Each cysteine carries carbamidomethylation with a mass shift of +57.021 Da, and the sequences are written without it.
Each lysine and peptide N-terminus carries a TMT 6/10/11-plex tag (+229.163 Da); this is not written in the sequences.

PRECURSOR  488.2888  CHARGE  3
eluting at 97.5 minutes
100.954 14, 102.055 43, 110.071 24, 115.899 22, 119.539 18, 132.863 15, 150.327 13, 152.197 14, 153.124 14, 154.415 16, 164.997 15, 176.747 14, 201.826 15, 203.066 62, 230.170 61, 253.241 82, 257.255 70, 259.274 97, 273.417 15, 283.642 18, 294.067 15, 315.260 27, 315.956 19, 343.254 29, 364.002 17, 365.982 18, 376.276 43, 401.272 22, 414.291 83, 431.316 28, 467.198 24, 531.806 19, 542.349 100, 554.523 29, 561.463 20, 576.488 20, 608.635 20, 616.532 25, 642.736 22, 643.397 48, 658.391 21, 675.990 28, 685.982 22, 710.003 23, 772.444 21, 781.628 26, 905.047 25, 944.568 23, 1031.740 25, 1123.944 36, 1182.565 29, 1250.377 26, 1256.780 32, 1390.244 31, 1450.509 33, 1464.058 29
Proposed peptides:
1) LAQTEDSLK [very strong]
Mods: only the fixed ones | Elemental formula: C58[13C]8H113N13[15N]2O21 | Backbone bonds with an ion: 6 of 8 | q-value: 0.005 | Organism: Mytilus galloprovincialis | Measured neutral mass: 1461.845 Da | Order taken from the database: D6-L8
Matched peaks: 542.349 = b3, 414.291 = b2, 230.170 = tag ion, 643.397 = b4, 376.276 = y1, 102.055 = E immonium, 343.254 = b1, 315.260 = a1, 772.444 = b5

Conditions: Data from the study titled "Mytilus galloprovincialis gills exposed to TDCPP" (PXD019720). Sample source (organism): Mytilus galloprovincialis. The sample: run type: fraction series; material: gills; mixed conditions: control, solvent control (acetone) and TDCPP 10 µg/L at 7 and 28 days; extract: high pH reversed-phase peptide fraction; fraction: fraction 4. Digestion protease: trypsin. MS/MS acquired on LTQ Orbitrap Elite.